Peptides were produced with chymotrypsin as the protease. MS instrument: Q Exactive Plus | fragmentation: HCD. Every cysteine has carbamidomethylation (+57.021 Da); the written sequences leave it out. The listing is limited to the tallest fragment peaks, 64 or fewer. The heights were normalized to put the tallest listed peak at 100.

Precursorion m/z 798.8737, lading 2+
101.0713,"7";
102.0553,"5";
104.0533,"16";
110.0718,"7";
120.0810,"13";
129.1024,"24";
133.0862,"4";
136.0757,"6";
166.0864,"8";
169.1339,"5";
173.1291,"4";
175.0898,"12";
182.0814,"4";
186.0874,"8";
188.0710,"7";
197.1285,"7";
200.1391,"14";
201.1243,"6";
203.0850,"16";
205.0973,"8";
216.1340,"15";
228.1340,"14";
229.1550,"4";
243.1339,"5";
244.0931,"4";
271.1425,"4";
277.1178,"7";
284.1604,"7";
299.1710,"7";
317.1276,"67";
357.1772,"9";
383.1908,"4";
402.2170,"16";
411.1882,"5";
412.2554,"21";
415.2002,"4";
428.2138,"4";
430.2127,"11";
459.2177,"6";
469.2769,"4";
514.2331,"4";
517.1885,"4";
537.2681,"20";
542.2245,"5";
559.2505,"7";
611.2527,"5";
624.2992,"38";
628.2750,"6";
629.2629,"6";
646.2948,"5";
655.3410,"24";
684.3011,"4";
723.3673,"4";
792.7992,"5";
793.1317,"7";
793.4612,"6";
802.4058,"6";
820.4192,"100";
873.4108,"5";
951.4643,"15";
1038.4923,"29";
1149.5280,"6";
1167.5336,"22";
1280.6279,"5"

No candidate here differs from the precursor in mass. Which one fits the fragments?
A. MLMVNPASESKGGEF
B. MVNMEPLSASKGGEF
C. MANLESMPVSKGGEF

C

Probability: 99%
Ions assigned: 166.0864 -> y1, 537.2681 -> y5, 624.2992 -> y6, 723.3673 -> y7, 820.4192 -> y8, 951.4643 -> y9, 1038.4923 -> y10, 1167.5336 -> y11, 1280.6279 -> y12, 203.0850 -> b2, 317.1276 -> b3, 430.2127 -> b4, 559.2505 -> b5, 277.1178 -> y2-18, 802.4058 -> y8-18, 1149.5280 -> y11-18, 542.2245 -> b5-17, 628.2750 -> b6-18, 629.2629 -> b6-17, 175.0898 -> a2, 402.2170 -> a4, 169.1339 -> int. PV-28, 186.0874 -> int. AN, 197.1285 -> int. PV, 200.1391 -> int. NL-28, 216.1340 -> int. SK, 228.1340 -> int. NL, 243.1339 -> int. LE, 244.0931 -> int. GGE, 284.1604 -> int. PVS, 299.1710 -> int. ANL, 357.1772 -> int. NLE, 412.2554 -> int. PVSK, 415.2002 -> int. SMPV, 428.2138 -> int. ANLE, 469.2769 -> int. PVSKG, 102.0553 -> imm(E), 104.0533 -> imm(M), 120.0810 -> imm(F)